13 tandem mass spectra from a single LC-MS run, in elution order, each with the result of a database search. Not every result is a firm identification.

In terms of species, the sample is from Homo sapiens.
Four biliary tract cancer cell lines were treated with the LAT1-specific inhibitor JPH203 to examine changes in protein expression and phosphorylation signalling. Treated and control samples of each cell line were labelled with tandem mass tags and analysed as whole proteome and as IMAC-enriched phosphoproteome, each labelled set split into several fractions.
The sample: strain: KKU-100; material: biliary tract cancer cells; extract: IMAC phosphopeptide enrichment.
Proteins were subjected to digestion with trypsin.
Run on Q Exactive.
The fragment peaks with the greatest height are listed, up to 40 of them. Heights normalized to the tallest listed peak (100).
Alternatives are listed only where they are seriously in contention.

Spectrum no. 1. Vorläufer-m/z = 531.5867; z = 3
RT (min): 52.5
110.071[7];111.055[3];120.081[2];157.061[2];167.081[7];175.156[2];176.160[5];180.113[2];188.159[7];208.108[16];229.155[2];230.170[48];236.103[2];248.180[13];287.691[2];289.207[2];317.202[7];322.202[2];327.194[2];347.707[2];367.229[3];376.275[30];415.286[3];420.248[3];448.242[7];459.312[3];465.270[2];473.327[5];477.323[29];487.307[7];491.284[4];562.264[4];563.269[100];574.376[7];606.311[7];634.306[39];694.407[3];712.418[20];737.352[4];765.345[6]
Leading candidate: (tmt)-SMDAMSS(ph)PTK(tmt) (prob. 0.95)
Fragment annotation: 376.275 y1, 477.323 y2, 574.376 y3, 287.691 y3(2+), 317.202 b1, 448.242 b2, 563.269 b3, 634.306 b4, 765.345 b5, 459.312 y2-H2O, 322.202 y4-H3PO4(2+), 289.207 a1, 420.248 a2, 606.311 a4, 737.352 a5, 230.170 intact tag

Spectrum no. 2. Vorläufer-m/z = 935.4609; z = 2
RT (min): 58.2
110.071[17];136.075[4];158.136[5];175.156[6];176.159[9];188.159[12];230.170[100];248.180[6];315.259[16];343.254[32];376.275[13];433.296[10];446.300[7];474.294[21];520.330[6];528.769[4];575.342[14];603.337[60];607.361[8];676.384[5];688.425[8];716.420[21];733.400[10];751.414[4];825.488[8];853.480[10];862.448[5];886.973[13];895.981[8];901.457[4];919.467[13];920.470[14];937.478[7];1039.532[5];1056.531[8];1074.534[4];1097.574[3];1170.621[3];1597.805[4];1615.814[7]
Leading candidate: (tmt)-LMELHGEGS(ph)SSGK(tmt) (prob. 0.95)
Fragment annotation: 376.275 y1, 433.296 y2, 520.330 y3, 607.361 y4, 343.254 b1, 474.294 b2, 603.337 b3, 716.420 b4, 853.480 b5, 676.384 y5-H3PO4, 733.400 y6-H3PO4, 862.448 y7-H3PO4, 919.467 y8-H3PO4, 1056.531 y9-H3PO4, 528.769 y9-H3PO4(2+), 315.259 a1, 446.300 a2, 575.342 a3, 688.425 a4, 825.488 a5, 110.071 imm(H), 230.170 intact tag, 920.470 y8-H3PO4 iso1

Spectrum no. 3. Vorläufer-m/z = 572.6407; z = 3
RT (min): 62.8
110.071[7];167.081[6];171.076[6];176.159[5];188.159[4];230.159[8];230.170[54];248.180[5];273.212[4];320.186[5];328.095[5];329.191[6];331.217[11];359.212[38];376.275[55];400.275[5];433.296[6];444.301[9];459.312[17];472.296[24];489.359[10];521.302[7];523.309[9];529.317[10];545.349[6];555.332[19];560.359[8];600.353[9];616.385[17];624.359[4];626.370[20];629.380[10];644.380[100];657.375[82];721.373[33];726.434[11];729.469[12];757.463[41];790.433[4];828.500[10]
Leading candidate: (tmt)-EITALAPS(ph)TM(ox)K(tmt) (prob. 0.95)
Fragment annotation: 376.275 y1, 523.309 y2, 624.359 y3, 359.212 b1, 472.296 b2, 644.380 b4, 757.463 b5, 828.500 b6, 459.312 y2-CH4SO, 560.359 y3-CH4SO, 790.433 y5-H3PO4, 555.332 b3-H2O, 626.370 b4-H2O, 331.217 a1, 444.301 a2, 545.349 a3, 616.385 a4, 729.469 a5, 230.170 intact tag

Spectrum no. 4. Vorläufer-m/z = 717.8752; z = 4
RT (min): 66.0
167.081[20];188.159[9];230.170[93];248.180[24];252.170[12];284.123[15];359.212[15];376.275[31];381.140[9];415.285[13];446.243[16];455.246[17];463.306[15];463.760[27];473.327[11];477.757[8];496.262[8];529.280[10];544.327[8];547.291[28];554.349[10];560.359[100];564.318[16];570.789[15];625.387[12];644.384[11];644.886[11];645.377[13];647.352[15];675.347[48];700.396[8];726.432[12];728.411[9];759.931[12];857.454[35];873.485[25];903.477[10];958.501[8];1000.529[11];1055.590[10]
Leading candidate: (tmt)-ESTQLS(ph)PADLTEGK(tmt)PTDPSK(tmt) (prob. 0.99)
Fragment annotation: 376.275 y1, 463.306 y2, 560.359 y3, 873.485 y6, 644.384 y8(2+), 359.212 b1, 446.243 b2, 547.291 b3, 675.347 b4, 700.396 y9-NH3(2+), 529.280 b3-H2O, 857.454 b6-H3PO4, 647.352 a4, 284.123 internal PAD, 415.285 internal GK(tmt), 544.327 internal EGK(tmt), 645.377 internal TEGK(tmt), 230.170 intact tag, 644.886 y8(2+) iso1

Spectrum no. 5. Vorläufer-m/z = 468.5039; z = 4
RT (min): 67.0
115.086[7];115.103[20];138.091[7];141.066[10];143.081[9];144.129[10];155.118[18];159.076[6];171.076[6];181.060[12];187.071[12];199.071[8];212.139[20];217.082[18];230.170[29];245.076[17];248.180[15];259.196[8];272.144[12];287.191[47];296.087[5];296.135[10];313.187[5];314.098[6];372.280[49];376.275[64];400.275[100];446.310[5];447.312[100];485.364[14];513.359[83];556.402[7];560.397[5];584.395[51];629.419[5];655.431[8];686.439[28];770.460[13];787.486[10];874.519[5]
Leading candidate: (tmt)-GILAADESTGS(ph)IAK(tmt) (prob. 0.85); alternatively (tmt)-GILAADEST(ph)GSIAK(tmt) (prob. 0.10)
These differ only in where the modification sits.
Fragment annotation, taking the likeliest candidate: 376.275 y1, 447.312 y2, 560.397 y3, 287.191 b1, 400.275 b2, 513.359 b3, 584.395 b4, 655.431 b5, 770.460 b6, 629.419 y4-H3PO4, 686.439 y5-H3PO4, 787.486 y6-H3PO4, 874.519 y7-H3PO4, 259.196 a1, 372.280 a2, 485.364 a3, 556.402 a4, 115.086 internal AA-CO, 141.066 internal TG-H2O, 143.081 internal AA, 159.076 internal TG, 187.071 internal AD, 199.071 internal ES-H2O, 217.082 internal ES, 245.076 internal DE, 230.170 intact tag

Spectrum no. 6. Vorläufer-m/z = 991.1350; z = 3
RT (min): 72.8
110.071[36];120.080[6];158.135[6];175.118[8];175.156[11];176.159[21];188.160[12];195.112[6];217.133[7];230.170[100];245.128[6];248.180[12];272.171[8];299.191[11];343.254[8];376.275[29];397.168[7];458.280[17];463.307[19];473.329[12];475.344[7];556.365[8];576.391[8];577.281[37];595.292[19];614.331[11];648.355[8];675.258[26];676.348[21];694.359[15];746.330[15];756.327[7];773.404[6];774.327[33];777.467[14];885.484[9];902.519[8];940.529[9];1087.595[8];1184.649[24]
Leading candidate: (tmt)-S(ph)YDVPPPPM(ox)EPDHPFYSNISK(tmt) (prob. 0.99)
Fragment annotation: 376.275 y1, 463.307 y2, 576.391 y3, 777.467 y5, 940.529 y6, 1087.595 y7, 1184.649 y8, 397.168 b1, 675.258 b3, 774.327 b4, 577.281 b3-H3PO4, 676.348 b4-H3PO4, 773.404 b5-H3PO4, 746.330 a4, 195.112 internal PP, 217.133 internal PF-CO, 245.128 internal PF, 110.071 imm(H), 120.080 imm(F), 230.170 intact tag

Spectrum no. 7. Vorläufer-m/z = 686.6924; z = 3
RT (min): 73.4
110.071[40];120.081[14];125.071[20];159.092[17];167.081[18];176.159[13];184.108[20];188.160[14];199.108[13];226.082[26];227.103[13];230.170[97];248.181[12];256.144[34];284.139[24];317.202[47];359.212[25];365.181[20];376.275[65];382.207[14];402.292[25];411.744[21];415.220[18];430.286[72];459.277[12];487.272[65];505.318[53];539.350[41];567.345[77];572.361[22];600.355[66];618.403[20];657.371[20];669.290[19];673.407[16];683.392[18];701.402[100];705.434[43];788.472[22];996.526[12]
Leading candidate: (tmt)-EQLTPS(ph)QIM(ox)SLEK(tmt) (prob. 0.95)
Fragment annotation: 376.275 y1, 505.318 y2, 618.403 y3, 705.434 y4, 359.212 b1, 487.272 b2, 600.355 b3, 701.402 b4, 788.472 y5-CH4SO, 683.392 b4-H2O, 459.277 a2, 572.361 a3, 673.407 a4, 230.170 intact tag

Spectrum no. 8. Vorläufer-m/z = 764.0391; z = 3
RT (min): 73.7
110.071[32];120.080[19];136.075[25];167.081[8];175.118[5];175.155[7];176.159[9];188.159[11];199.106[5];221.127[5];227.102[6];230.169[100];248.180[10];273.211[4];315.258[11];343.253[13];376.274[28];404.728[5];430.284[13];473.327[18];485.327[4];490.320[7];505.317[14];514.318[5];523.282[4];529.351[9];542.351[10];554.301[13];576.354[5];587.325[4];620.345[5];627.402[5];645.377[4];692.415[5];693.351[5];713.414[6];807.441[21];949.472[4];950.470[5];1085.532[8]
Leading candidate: (tmt)-ISVYDYDT(ph)FTRDEK(tmt) (prob. 0.55); alternatively (tmt)-ISVYDYDTFT(ph)RDEK(tmt) (prob. 0.45)
These differ only in where the modification sits.
Fragment annotation, taking the likeliest candidate: 376.274 y1, 505.317 y2, 620.345 y3, 343.253 b1, 430.284 b2, 529.351 b3, 692.415 b4, 807.441 b5, 1085.532 b7, 554.301 y7-H3PO4(2+), 693.351 y9-H3PO4(2+), 315.258 a1, 120.080 imm(F), 136.075 imm(Y), 230.169 intact tag

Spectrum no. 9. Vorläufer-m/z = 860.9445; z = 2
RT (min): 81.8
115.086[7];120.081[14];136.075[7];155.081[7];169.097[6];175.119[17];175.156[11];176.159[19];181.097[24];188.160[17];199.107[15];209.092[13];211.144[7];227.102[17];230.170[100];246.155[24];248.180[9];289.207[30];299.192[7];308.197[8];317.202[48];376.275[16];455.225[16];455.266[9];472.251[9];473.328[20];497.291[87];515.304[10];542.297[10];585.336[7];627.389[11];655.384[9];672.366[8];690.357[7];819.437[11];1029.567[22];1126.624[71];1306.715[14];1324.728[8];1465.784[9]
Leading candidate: (tmt)-SPT(ph)PPLFSLPEAR (prob. 0.90); alternatively (tmt)-S(ph)PTPPLFSLPEAR (prob. 0.10)
These differ only in where the modification sits.
Fragment annotation, taking the likeliest candidate: 175.119 y1, 246.155 y2, 472.251 y4, 585.336 y5, 672.366 y6, 819.437 y7, 1029.567 y9, 1126.624 y10, 317.202 b1, 455.225 y4-NH3, 1306.715 y12-H3PO4, 497.291 b3-H3PO4, 289.207 a1, 199.107 internal PE-CO, 209.092 internal PE-H2O, 211.144 internal PL, 227.102 internal PE, 308.197 internal PPL, 455.266 internal PPLF, 542.297 internal PPLFS, 655.384 internal PPLFSL, 120.081 imm(F), 230.170 intact tag

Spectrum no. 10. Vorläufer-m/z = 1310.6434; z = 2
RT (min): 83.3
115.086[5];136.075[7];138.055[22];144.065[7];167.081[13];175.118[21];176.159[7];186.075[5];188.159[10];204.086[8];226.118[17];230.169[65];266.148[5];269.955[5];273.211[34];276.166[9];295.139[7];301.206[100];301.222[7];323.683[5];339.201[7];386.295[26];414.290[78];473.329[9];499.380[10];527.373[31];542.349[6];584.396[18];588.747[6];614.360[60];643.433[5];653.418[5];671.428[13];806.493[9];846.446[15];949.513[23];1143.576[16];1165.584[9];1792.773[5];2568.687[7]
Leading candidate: (tmt)-AILGSYDSELTPAEYS(ph)PQLTR (prob. 0.99)
Fragment annotation: 175.118 y1, 276.166 y2, 614.360 y5, 301.206 b1, 414.290 b2, 527.373 b3, 584.396 b4, 671.428 b5, 949.513 b7, 1165.584 b9, 846.446 y7-H3PO4, 1143.576 y10-H3PO4, 653.418 b5-H2O, 273.211 a1, 386.295 a2, 499.380 a3, 643.433 a5, 226.118 internal PQ, 339.201 internal PQL, 136.075 imm(Y), 230.169 intact tag

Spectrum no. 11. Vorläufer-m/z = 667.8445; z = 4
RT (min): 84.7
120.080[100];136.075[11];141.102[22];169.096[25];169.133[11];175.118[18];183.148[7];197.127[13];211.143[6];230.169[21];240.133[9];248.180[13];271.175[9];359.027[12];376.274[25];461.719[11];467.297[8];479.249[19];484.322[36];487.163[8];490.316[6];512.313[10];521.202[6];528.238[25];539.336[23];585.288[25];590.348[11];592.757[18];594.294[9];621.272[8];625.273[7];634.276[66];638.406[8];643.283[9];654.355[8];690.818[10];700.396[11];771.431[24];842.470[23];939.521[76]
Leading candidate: (tmt)-RGS(ph)SGSVDETLFALPAASEPVIR (prob. 0.35); alternatively (tmt)-RGSSGS(ph)VDETLFALPAASEPVIR (prob. 0.30); alternatively (tmt)-RGSS(ph)GSVDETLFALPAASEPVIR (prob. 0.25)
These differ only in where the modification sits.
Fragment annotation, taking the likeliest candidate: 175.118 y1, 484.322 y4, 700.396 y6, 771.431 y7, 842.470 y8, 939.521 y9, 528.238 b8(2+), 592.757 b9(2+), 643.283 b10(2+), 271.175 y2-NH3, 467.297 y4-NH3, 512.313 b3-H3PO4, 461.719 b7-H2O(2+), 479.249 b8-H3PO4(2+), 594.294 b10-H3PO4(2+), 634.276 b10-H2O(2+), 690.818 b11-H2O(2+), 141.102 internal PA-CO, 169.096 internal PA, 169.133 internal PV-CO, 183.148 internal LP-CO, 197.127 internal PV, 211.143 internal LP, 240.133 internal PAA, 120.080 imm(F), 230.169 intact tag

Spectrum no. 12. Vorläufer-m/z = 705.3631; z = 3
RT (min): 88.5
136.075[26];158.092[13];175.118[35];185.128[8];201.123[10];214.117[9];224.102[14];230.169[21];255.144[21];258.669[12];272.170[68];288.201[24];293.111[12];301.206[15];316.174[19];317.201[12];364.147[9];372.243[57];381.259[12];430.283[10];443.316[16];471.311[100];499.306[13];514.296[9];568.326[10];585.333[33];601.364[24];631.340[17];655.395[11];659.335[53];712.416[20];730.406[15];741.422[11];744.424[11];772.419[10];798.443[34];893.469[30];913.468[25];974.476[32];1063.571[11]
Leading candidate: (tmt)-AAVPSGAS(ph)TGIYEALELR (prob. 0.60); alternatively (tmt)-AAVPSGAST(ph)GIYEALELR (prob. 0.40)
These differ only in where the modification sits.
Fragment annotation, taking the likeliest candidate: 175.118 y1, 288.201 y2, 601.364 y5, 730.406 y6, 893.469 y7, 1063.571 y9, 301.206 b1, 372.243 b2, 471.311 b3, 655.395 b5, 712.416 b6, 158.092 y1-NH3, 443.316 a3, 185.128 internal AL, 293.111 internal YE, 364.147 internal YEA, 136.075 imm(Y), 230.169 intact tag

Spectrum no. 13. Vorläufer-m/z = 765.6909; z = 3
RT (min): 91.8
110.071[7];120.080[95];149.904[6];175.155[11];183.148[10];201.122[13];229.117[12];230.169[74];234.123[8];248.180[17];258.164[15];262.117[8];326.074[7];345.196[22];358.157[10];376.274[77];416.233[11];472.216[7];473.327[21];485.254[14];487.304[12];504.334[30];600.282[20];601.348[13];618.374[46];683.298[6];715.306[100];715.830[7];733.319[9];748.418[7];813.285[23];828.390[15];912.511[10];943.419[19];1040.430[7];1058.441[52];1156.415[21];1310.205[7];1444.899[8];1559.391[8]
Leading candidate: (tmt)-DAS(ph)DDLDDLNFFNQK(tmt) (prob. 0.99)
Fragment annotation: 376.274 y1, 504.334 y2, 618.374 y3, 912.511 y5, 345.196 b1, 416.233 b2, 813.285 b5, 1156.415 b8, 487.304 y2-NH3, 601.348 y3-NH3, 748.418 y4-NH3, 485.254 b3-H3PO4, 600.282 b4-H3PO4, 715.306 b5-H3PO4, 828.390 b6-H3PO4, 943.419 b7-H3PO4, 1058.441 b8-H3PO4, 201.122 internal DL-CO, 229.117 internal DL, 234.123 internal NF-CO, 262.117 internal NF, 120.080 imm(F), 230.169 intact tag